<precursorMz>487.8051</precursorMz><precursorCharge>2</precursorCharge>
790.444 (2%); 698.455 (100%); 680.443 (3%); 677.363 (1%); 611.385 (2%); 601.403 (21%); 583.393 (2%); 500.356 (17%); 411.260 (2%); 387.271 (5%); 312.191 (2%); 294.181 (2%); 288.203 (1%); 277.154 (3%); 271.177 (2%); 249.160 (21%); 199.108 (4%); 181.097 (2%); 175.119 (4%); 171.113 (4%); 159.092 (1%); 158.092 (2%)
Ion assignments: y1 (175.119), y2 (288.203), y3 (387.271), y4 (500.356), y5 (601.403), y6 (698.455), b2 (277.154), y1-NH3 (158.092), y2-NH3 (271.177), y5-H2O (583.393), y6-H2O (680.443), a2 (249.160), internal-PT-CO (171.113), internal-PT-H2O (181.097), internal-PT (199.108), internal-PTL-H2O (294.181), internal-PTL (312.191), internal-PTLV (411.260)
Match: LYPTLVIR (firm, 99%)
Formula: C47H79N11O11; Monoisotopic mass: 973.5961 Da; Precursor error: -0.4 ppm; Matched intensity: 97%; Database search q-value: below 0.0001; Protein's organism: Mus musculus; Measured neutral mass: 973.596 Da; Residues whose order the peaks leave open: L1-Y2

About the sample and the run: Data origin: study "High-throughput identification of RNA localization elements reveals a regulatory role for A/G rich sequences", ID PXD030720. In terms of species, the sample is from Mus musculus. Sample conditions: material: RNA pull-down eluate from differentiated neuronal cell lysate; extract: desthiobiotinylated RNA affinity purification. The proteins were cleaved with trypsin. Measurements were performed with Q Exactive HF as the instrument. Fragment peaks have been charge-reduced to 1+ wherever their charge could be determined.